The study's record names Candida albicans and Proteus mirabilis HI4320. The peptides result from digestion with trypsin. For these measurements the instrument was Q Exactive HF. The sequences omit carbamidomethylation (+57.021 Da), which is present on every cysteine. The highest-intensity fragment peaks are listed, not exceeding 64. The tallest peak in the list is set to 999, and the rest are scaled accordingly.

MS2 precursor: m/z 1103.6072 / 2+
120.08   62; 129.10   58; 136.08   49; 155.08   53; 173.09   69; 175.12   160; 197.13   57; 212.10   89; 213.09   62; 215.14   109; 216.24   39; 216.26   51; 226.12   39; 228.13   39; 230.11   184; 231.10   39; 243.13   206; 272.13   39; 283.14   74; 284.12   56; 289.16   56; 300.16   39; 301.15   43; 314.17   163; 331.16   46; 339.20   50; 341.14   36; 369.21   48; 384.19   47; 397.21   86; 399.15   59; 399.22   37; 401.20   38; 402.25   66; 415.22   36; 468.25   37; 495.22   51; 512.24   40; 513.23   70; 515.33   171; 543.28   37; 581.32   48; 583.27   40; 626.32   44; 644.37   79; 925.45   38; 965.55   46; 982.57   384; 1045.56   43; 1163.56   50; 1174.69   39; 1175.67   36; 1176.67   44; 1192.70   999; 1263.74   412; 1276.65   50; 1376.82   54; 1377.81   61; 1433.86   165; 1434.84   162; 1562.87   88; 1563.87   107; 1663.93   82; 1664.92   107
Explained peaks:
1192.70,y11
1263.74,y12
982.57,y9
243.13,b2
230.11,internal TQ
515.33,y4
1433.86,y14
314.17,b3
175.12,y1
215.14,a2
1664.92,y16 13C
212.10,internal TQ-H2O
397.21,b4-H2O
1663.93,y16
644.37,y5
283.14,internal ATQ-H2O
173.09,internal AT
402.25,y3
213.09,internal TE-H2O
1377.81,y13 13C
289.16,y2
1376.82,y13
155.08,internal PG
339.20,internal GLAP
965.55,y9-NH3
331.16,internal TQT
1176.67,y11-NH3 13C
626.32,b6-H2O
301.15,internal ATQ
300.16,internal EGL
1174.69,y11-H2O
231.10,internal TE
228.13,internal IN
226.12,internal PGA
272.13,y2-NH3
925.45,b9-H2O
401.20,internal TEGL
468.25,internal PGAIE
543.28,b5
415.22,b4
1175.67,y11-NH3
First choice: LEATQTEGLAPLPGAIELINR
Certainty: very strong
Modified residues: none
Matched intensity: 77%
Backbone bonds with an ion: 14 of 20
Protein's organism: Proteus mirabilis